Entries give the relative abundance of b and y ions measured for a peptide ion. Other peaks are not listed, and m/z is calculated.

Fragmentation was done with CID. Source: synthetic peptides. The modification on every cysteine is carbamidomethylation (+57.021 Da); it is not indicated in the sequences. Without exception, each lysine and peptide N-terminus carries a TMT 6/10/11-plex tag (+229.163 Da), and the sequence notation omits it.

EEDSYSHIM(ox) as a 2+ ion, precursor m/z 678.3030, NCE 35
279.137	9	y2
416.196	6	y3
488.255	3	b2
503.228	3	y4
539.238	100	b7++
595.780	88	b8++
603.282	24	b3
690.314	3	b4
753.324	12	y6
853.378	15	b5
940.410	39	b6
1077.469	21	b7

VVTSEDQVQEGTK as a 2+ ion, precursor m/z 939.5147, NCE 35
329.239	21	b1
376.276	17	y1
428.307	28	b2
477.323	7	y2
529.355	15	b3
534.345	46	y3
616.387	11	b4
663.387	28	y4
745.429	23	b5
775.399	3	y12++
791.446	31	y5
860.456	100	b6
890.514	24	y6
988.515	31	b7
1018.573	72	y7
1087.583	38	b8
1133.600	23	y8
1215.642	20	b9
1262.643	12	y9
1344.684	37	b10
1349.675	22	y10
1401.706	9	b11
1450.722	42	y11
1502.754	16	b12
1549.791	37	y12

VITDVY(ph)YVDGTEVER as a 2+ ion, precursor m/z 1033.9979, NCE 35
329.239	10	b1
403.230	6	y3
442.323	14	b2
532.273	3	y4
534.254	2	y9++
543.370	9	b3
633.320	3	y5
658.397	50	b4
690.342	100	y6
757.466	12	b5
805.369	12	y7
813.340	3	y13++
869.882	3	y14++
904.437	7	y8
1000.495	19	b6
1067.500	29	y9
1163.559	8	b7
1262.627	11	b8
1310.530	10	y10
1377.654	69	b9
1409.599	27	y11
1434.676	2	b10
1524.625	10	y12
1625.673	14	y13
1664.766	2	b12
1738.757	12	y14
1763.834	1	b13
1892.877	5	b14

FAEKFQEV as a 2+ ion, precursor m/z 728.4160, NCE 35
377.239	12	b1
448.276	6	b2
467.792	9	b4++
541.326	12	b5++
577.318	14	b3
605.355	62	b6++
669.877	100	b7++
879.514	15	y5
934.576	3	b4
1008.556	7	y6
1079.593	15	y7
1081.645	5	b5
1209.703	2	b6